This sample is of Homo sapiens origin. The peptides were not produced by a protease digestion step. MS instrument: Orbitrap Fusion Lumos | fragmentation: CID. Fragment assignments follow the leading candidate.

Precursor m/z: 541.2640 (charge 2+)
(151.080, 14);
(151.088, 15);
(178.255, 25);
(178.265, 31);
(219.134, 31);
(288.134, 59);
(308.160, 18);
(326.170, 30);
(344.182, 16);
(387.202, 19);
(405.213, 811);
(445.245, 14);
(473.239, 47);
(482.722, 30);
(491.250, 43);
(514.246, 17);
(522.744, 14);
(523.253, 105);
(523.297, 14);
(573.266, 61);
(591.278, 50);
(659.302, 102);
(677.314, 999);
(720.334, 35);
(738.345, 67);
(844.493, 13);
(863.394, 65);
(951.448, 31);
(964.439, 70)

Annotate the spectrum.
[(219.134, "y2"), (288.134, "WT internal"), (326.170, "b3-H2O"), (344.182, "b3"), (387.202, "y3-H2O"), (405.213, "y3"), (473.239, "b4-H2O"), (491.250, "b4"), (573.266, "y5-H2O"), (591.278, "y5"), (659.302, "b6-H2O"), (677.314, "b6"), (720.334, "y6-H2O"), (738.345, "y6"), (863.394, "b7"), (964.439, "b8")]

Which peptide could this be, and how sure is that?
ETIFGEWTV
Match confidence: secure, 99%
Other candidates: nothing close

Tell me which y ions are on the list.
y2, y3, y5 and y6.

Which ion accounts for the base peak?
Assignment for m/z 677.314: b6, i.e. the first 6 residues (ETIFGE), charge 1+.

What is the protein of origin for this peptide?
RING finger protein 145 (RNF145, Q96MT1), residues 476 to 484.